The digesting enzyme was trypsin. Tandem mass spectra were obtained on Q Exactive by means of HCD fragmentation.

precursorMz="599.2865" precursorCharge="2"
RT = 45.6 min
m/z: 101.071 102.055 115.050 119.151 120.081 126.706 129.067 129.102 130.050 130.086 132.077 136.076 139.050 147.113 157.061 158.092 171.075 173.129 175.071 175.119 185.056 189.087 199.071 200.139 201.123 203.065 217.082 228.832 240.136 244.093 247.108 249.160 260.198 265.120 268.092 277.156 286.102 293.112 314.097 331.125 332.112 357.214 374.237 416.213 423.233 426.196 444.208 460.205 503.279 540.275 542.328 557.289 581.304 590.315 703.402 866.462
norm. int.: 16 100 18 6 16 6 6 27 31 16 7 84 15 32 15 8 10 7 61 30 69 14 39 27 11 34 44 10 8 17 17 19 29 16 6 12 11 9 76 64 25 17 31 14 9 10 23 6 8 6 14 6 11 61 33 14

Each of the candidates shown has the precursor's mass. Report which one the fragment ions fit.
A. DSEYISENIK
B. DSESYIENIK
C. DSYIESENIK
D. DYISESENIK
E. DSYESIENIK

Choice A (DSEYISENIK).

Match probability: 99%
Marked peaks: 147.113 (y1+) | 260.198 (y2+) | 374.237 (y3+) | 503.279 (y4+) | 590.315 (y5+) | 703.402 (y6+) | 866.462 (y7+) | 203.065 (b2+) | 332.112 (b3+) | 129.102 (y1-H2O+) | 130.086 (y1-NH3+) | 357.214 (y3-NH3+) | 185.056 (b2-H2O+) | 314.097 (b3-H2O+) | 175.071 (a2+) | 173.129 (internal-IS-CO) | 189.087 (internal-SE-CO) | 199.071 (internal-SE-H2O) | 201.123 (internal-IS) | 217.082 (internal-SE) | 244.093 (internal-EN) | 249.160 (internal-YI-CO) | 265.120 (internal-EY-CO) | 277.156 (internal-YI) | 293.112 (internal-EY) | 331.125 (internal-SEN) | 444.208 (internal-ISEN) | 102.055 (Imm-E) | 136.076 (Imm-Y)